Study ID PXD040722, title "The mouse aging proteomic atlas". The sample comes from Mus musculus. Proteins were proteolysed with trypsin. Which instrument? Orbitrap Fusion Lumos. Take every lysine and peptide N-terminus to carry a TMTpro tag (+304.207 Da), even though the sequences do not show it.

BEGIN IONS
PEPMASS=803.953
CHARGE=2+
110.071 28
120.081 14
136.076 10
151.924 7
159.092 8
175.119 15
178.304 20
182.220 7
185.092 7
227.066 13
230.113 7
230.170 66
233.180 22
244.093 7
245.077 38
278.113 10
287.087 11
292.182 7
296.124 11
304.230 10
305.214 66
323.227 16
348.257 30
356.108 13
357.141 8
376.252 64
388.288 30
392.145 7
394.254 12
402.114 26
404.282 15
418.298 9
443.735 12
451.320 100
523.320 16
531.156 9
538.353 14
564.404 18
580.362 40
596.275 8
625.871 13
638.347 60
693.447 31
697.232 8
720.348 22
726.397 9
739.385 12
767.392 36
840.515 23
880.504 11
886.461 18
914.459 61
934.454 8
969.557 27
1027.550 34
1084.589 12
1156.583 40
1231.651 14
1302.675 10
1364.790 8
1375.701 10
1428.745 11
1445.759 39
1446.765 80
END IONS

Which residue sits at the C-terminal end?
Lysine, symbol K.

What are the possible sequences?
1. AFDEFLEK, 99%

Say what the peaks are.
451.320 (y1) | 580.362 (y2) | 693.447 (y3) | 840.515 (y4) | 969.557 (y5) | 1084.589 (y6) | 1231.651 (y7) | 376.252 (b1) | 523.320 (b2) | 638.347 (b3) | 767.392 (b4) | 914.459 (b5) | 1027.550 (b6) | 1156.583 (b7) | 348.257 (a1) | 886.461 (a5) | 227.066 (int DE-H2O) | 245.077 (int DE) | 392.145 (int FDE) | 120.081 (imm F) | 305.214 (whole tag)

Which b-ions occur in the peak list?
b1, b2, b3, b4, b5, b6 and b7.

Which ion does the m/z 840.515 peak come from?
The peak at m/z 840.515 belongs to y4, i.e. the last 4 residues (FLEK), charge 1+.

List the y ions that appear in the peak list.
y1, y2, y3, y4, y5, y6 and y7.

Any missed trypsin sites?
Zero missed sites.